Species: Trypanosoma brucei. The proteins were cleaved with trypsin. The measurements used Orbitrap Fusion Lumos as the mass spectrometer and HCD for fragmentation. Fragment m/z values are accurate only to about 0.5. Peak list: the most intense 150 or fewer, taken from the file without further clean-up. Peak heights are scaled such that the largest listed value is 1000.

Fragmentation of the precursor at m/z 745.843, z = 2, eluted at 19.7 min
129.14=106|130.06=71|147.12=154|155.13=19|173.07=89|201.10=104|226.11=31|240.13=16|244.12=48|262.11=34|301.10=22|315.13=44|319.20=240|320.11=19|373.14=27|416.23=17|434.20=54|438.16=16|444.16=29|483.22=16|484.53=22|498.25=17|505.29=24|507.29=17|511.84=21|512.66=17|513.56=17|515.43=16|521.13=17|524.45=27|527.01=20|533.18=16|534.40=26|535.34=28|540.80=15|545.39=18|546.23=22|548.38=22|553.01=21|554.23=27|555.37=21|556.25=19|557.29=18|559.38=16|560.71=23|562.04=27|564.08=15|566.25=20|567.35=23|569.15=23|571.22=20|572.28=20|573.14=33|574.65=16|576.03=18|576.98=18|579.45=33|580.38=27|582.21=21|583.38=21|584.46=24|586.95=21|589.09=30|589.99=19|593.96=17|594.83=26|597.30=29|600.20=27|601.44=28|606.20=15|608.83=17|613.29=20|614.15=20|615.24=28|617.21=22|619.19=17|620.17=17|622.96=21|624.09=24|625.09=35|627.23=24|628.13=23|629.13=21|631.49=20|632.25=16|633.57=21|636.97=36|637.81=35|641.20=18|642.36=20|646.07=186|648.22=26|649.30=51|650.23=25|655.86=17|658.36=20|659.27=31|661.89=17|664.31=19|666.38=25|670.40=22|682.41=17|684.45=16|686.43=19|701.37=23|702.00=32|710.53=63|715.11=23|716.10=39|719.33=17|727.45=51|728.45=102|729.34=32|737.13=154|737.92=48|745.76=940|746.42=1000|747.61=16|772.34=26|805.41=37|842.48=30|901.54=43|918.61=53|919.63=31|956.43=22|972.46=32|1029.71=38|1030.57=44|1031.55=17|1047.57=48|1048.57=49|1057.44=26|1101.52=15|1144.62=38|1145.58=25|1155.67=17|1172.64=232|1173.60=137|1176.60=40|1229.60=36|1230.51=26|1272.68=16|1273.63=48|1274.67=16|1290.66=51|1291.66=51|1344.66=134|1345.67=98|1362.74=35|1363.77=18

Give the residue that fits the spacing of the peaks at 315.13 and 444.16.
Gap of 129.03 observed, consistent with residue mass 129.04 for glutamate (E).

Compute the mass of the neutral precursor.
1489.671 Da, from (m/z − 1.00728) × 2.

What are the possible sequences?
AENEELRNTDGDK
Chance of being right: 99%
Runners-up: none

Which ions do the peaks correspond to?
mz,ion
129.14,y(1)-H2O
147.12,y(1)
173.07,a(2)
201.10,b(2)
262.11,y(2)
315.13,b(3)
319.20,y(3)
434.20,y(4)
444.16,b(4)
524.45,y(9)++
535.34,y(5)
545.39,a(5)
573.14,b(5)
646.07,y(11)++
649.30,y(6)
650.23,y(6) 13C
686.43,b(6)
710.53,y(12)++
737.13,precursor-H2O++
805.41,y(7)
842.48,b(7)
918.61,y(8)
919.63,y(8) 13C
956.43,b(8)
1047.57,y(9)
1057.44,b(9)
1155.67,b(10)-NH3
1172.64,b(10)
1173.60,b(10) 13C
1176.60,y(10)
1229.60,b(11)
1230.51,b(11) 13C
1272.68,y(11)-H2O
1273.63,y(11)-NH3
1274.67,y(11)-NH3 13C
1290.66,y(11)
1291.66,y(11) 13C
1344.66,b(12)
1345.67,b(12) 13C

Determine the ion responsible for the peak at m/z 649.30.
The annotation at m/z 649.30 is y(6), which stands for the last 6 residues (NTDGDK), charge 1+.

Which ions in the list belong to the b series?
b2, b3, b4, b5, b6, b7, b8, b9, b10, b11 and b12.

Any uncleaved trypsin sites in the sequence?
Cleavage was missed after R7, for a total of 1.

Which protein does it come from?
Flagellar attachment zone protein 1 conserved domain-containing protein (Tb07.28B13.760, Q57WE8), residues 969 to 981.